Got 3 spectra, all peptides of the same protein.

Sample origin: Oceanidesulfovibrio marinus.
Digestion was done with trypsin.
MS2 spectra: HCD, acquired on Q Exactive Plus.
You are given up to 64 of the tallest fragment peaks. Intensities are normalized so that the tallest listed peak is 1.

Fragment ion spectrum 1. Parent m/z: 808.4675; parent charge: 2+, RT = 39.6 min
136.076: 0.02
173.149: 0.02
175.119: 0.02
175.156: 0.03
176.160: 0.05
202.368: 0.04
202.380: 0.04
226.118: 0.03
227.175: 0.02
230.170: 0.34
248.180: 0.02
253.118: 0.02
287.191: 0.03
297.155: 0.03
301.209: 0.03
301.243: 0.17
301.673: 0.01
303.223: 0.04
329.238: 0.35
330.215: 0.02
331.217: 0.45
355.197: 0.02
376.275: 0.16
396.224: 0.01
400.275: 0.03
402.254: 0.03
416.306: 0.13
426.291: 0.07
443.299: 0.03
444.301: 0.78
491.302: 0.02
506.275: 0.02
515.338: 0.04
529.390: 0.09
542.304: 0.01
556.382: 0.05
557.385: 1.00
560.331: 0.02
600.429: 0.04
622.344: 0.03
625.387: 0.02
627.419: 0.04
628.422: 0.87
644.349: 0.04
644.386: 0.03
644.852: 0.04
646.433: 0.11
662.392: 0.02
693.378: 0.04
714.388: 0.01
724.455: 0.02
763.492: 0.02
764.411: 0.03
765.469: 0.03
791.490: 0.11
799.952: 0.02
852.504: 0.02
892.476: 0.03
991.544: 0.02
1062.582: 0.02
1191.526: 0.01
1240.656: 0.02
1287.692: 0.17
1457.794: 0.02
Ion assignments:
376.275	y(1)
491.302	y(2)
622.344	y(3)
693.378	y(4)
764.411	y(5)
892.476	y(6)
991.544	y(7)
1062.582	y(8)
1287.692	y(10)
644.349	y(10)++
329.238	b(1)
426.291	b(2)
625.387	b(4)
724.455	b(5)
1240.656	b(10)
301.243	a(1)
799.952	precursor-NH3++
297.155	int(PQA)
396.224	int(PQAV)
230.170	cleaved tag
644.852	y(10)++ isotope
Candidate: [+229.1629]-VPQAVQAAMDK[+229.1629]
Match confidence: firm

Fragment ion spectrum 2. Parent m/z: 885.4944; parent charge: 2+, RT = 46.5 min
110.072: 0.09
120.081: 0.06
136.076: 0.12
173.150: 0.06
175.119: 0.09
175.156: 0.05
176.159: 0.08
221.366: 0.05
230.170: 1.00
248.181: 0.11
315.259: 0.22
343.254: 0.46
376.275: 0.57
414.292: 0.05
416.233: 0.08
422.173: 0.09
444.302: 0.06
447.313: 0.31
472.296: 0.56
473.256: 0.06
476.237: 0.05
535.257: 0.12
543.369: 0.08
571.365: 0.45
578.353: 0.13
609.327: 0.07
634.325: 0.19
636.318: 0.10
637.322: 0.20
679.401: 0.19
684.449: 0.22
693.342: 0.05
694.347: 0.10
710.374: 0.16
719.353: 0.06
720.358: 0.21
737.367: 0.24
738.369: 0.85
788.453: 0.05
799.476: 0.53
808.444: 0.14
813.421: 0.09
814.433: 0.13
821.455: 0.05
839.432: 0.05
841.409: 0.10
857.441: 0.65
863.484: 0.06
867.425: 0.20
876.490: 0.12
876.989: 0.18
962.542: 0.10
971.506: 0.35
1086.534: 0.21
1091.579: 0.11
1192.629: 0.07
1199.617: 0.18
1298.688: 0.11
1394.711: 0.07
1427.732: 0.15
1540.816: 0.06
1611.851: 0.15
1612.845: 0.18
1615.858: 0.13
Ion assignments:
376.275	y(1)
447.313	y(2)
578.353	y(3)
679.401	y(4)
808.444	y(5)
971.506	y(6)
1086.534	y(7)
1199.617	y(8)
1298.688	y(9)
1427.732	y(10)
343.254	b(1)
472.296	b(2)
571.365	b(3)
684.449	b(4)
799.476	b(5)
962.542	b(6)
1091.579	b(7)
1192.629	b(8)
1394.711	b(10)
535.257	y(7)-NH3++
315.259	a(1)
444.302	a(2)
543.369	a(3)
876.490	precursor-H2O++
136.076	imm(Y)
230.170	cleaved tag
876.989	precursor-H2O++ isotope
Candidate: [+229.1629]-IEVIDYETMAK[+229.1629]
Match confidence: firm

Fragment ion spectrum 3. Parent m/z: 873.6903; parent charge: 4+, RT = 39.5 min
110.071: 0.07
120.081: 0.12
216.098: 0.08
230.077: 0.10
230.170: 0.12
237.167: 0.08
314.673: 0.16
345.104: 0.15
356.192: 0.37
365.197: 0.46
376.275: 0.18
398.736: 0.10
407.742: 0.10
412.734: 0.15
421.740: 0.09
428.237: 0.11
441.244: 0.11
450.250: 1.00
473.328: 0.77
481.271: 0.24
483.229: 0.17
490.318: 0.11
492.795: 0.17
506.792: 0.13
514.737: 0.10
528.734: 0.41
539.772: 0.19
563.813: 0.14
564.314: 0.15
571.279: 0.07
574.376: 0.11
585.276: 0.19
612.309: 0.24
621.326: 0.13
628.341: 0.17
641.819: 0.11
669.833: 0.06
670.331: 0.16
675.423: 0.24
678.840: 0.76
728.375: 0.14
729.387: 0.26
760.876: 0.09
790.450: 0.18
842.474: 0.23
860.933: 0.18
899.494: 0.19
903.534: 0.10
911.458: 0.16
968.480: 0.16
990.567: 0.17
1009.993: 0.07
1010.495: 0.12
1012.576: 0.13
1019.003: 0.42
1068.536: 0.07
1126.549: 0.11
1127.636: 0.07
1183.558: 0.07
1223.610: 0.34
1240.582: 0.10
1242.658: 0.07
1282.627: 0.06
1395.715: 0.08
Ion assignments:
376.275	y(1)
473.328	y(2)
237.167	y(2)++
574.376	y(3)
675.423	y(4)
790.450	y(5)
903.534	y(6)
990.567	y(7)
564.314	y(8)++
1242.658	y(9)
760.876	y(11)++
860.933	y(13)++
911.458	y(14)++
968.480	y(15)++
1019.003	y(16)++
1068.536	y(17)++
1183.558	y(19)++
1240.582	y(20)++
481.271	b(2)
628.341	b(3)
314.673	b(3)++
729.387	b(4)
365.197	b(4)++
842.474	b(5)
421.740	b(5)++
899.494	b(6)
450.250	b(6)++
1012.576	b(7)
506.792	b(7)++
563.813	b(8)++
621.326	b(9)++
678.840	b(10)++
728.375	b(11)++
1009.993	y(16)-H2O++
1010.495	y(16)-NH3++
356.192	b(4)-H2O++
412.734	b(5)-H2O++
441.244	b(6)-H2O++
669.833	b(10)-H2O++
670.331	b(10)-NH3++
216.098	int(TN)
230.077	int(ND)
345.104	int(NDD)
110.071	imm(H)
120.081	imm(F)
230.170	cleaved tag
Candidate: [+229.1629]-NHFTIGINDDVTNTSLDYDHSLDTTPK[+229.1629]
Match confidence: firm

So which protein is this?
Pyruvate:ferredoxin oxidoreductase (nifJ, A0ABX6NC80).

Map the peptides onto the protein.
IEVIDYETMAK (183-193), VPQAVQAAMDK (239-249), NHFTIGINDDVTNTSLDYDHSLDTTPK (387-413).

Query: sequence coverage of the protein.
Sequence coverage is 4% (49 of 1219 residues).